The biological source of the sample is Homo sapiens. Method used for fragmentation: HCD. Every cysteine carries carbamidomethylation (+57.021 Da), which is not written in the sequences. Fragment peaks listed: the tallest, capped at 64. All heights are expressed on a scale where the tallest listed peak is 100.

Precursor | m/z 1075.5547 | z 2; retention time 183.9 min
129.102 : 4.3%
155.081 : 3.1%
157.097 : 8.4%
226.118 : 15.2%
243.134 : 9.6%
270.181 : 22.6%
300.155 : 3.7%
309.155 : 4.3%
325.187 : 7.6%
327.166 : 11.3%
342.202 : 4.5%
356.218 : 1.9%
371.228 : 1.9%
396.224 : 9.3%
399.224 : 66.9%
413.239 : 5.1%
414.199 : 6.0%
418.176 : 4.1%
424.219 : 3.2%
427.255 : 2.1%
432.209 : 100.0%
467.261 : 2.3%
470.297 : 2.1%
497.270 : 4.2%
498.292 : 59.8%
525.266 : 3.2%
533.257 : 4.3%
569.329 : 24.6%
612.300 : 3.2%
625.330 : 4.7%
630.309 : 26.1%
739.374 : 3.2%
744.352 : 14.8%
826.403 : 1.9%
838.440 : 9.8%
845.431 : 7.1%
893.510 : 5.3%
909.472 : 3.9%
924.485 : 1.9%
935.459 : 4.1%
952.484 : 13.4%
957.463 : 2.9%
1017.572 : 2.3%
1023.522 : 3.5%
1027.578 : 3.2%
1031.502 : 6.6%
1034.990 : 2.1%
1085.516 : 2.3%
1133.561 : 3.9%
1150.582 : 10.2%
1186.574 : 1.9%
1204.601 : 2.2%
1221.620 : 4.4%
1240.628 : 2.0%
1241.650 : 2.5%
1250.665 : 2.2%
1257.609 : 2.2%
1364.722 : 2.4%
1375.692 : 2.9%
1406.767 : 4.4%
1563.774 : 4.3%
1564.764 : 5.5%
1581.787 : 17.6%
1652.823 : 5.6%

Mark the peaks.
| m/z | ion |
|---|---|
| 432.21 | y5 |
| 533.26 | y6 +T |
| 630.31 | y7 +P |
| 744.35 | y8 +N |
| 957.46 | y10 +NV |
| 1085.52 | y11 +Q |
| 1186.57 | y12 +T |
| 1257.61 | y13 +A |
| 1581.79 | y16 +PQV |
| 1652.82 | y17 +A |
| 157.10 | b1 +(+43.01)-I |
| 270.18 | b2 +I |
| 399.22 | b3 +E |
| 498.29 | b4 +V |
| 569.33 | b5 +A |
| 893.51 | b8 +PQV |
| 1406.77 | b13 |
| 414.20 | y5-H2O |
| 612.30 | y7-H2O |
| 1563.77 | y16-H2O |
| 1564.76 | y16-NH3 |
| 129.10 | a1 |
| 371.23 | a3 |
| 470.30 | a4 |
| 155.08 | internal PG |
| 226.12 | internal PQ |
| 243.13 | internal IE |
| 300.16 | internal EVA |
| 325.19 | internal PQV |
| 327.17 | internal TPGA |
| 342.20 | internal IEV |
| 396.22 | internal VAPQ |
| 413.24 | internal IEVA |
| 424.22 | internal PTPGA |
| 497.27 | internal PQVAT |
| 525.27 | internal PTPGAT |
| 625.33 | internal PQVATQ |

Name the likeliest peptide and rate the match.
(+43.01)-IIEVAPQVATQNVNPTPGATS
Probability: 99%

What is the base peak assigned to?
At m/z 432.209 the ion is y5, which denotes the last 5 residues (PGATS), charge 1+.

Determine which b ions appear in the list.
b1, b2, b3, b4, b5, b8 and b13.

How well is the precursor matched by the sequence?
The m/z calculates to 1075.5580, so the error is -3.1 ppm.